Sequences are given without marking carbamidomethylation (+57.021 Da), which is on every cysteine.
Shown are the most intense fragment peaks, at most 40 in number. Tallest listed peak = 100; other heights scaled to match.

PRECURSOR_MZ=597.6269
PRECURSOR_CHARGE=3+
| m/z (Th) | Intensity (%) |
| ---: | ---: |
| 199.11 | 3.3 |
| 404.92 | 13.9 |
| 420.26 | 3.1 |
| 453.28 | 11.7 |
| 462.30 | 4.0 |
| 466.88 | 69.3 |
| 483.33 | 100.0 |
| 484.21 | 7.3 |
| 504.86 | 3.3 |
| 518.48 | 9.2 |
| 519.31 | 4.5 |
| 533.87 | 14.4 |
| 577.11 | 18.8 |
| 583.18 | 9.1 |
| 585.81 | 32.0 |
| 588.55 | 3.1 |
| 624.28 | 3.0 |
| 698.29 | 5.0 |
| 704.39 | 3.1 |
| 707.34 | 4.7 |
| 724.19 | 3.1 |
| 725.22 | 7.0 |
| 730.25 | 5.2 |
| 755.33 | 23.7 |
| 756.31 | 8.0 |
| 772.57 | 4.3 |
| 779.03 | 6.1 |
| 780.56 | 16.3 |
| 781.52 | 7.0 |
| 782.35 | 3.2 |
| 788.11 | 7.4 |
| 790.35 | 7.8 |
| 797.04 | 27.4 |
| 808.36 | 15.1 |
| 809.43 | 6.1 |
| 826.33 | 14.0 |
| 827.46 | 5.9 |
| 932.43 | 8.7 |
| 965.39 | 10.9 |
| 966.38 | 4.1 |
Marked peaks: [(420.26, "y3"), (583.18, "y4"), (698.29, "y5"), (755.33, "y6"), (965.39, "y8"), (483.33, "y8(2+)"), (533.87, "y9(2+)"), (797.04, "y13(2+)"), (199.11, "b2"), (624.28, "b5"), (725.22, "b6"), (826.33, "b7"), (462.30, "b8(2+)"), (518.48, "b9(2+)"), (707.34, "b6-18"), (808.36, "b7-18"), (404.92, "b7-18(2+)"), (453.28, "b8-18(2+)"), (756.31, "y6+i"), (809.43, "b7-18+i"), (827.46, "b7+i"), (966.38, "y8+i")]
Proposed peptide: VVYDFTTPLGDYLCK - 99%
Chemical formula: C83H123N17O25S
Mass error: -0.4 ppm
Matched intensity: 59%
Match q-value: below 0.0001
Stretches of unproven order: Y3-F5, L13-K15

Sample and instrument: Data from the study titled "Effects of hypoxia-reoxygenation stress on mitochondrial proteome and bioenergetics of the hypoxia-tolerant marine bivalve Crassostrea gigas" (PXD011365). The sample originates from Magallana gigas. Sample conditions: material: gill mitochondria; extract: phosphoprotein-enriched mitochondrial proteins. Enzyme: trypsin. The fragment scans are low resolution (about ±0.5 m/z).